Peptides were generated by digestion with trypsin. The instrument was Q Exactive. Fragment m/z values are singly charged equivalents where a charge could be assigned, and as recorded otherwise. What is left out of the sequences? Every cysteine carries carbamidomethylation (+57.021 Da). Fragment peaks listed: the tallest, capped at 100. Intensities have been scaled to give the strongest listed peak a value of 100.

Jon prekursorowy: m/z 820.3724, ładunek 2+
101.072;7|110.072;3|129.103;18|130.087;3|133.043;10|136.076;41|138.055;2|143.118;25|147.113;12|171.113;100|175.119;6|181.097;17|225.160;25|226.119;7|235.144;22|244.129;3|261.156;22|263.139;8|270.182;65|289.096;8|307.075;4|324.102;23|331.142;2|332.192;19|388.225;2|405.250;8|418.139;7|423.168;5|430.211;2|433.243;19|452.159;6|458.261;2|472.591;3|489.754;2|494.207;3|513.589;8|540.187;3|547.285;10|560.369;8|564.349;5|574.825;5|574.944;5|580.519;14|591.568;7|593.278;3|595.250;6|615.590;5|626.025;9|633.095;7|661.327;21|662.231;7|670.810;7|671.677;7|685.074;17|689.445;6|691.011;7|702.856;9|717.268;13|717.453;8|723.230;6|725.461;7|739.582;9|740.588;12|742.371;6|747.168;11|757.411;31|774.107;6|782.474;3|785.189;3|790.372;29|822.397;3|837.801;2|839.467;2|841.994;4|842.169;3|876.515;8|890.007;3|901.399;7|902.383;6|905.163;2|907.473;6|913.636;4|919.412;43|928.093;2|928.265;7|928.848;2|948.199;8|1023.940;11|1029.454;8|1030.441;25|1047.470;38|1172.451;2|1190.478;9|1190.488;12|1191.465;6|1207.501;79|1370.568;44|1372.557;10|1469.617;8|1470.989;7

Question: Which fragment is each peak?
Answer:
147.113  y1
261.156  y2
332.192  y3
547.285  y5
661.327  y6
790.372  y7
919.412  y8
1047.470  y9
1370.568  y11
171.113  b2
270.182  b3
433.243  b4
593.278  b5
1207.501  b10
129.103  y1-H2O
130.087  y1-NH3
244.129  y2-NH3
901.399  y8-H2O
902.383  y8-NH3
1029.454  y9-H2O
1030.441  y9-NH3
595.250  y10-H2O++
1190.478  b10-NH3
143.118  a2
405.250  a4
235.144  int. VY-CO
263.139  int. VY
289.096  int. CQ
324.102  int. YC
418.139  int. CQE
423.168  int. VYC
452.159  int. YCQ
494.207  int. AVYC
101.072  imm(Q)
133.043  imm(C(cam))
136.076  imm(Y)

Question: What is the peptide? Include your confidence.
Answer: VAVYCQEENNTANK - confident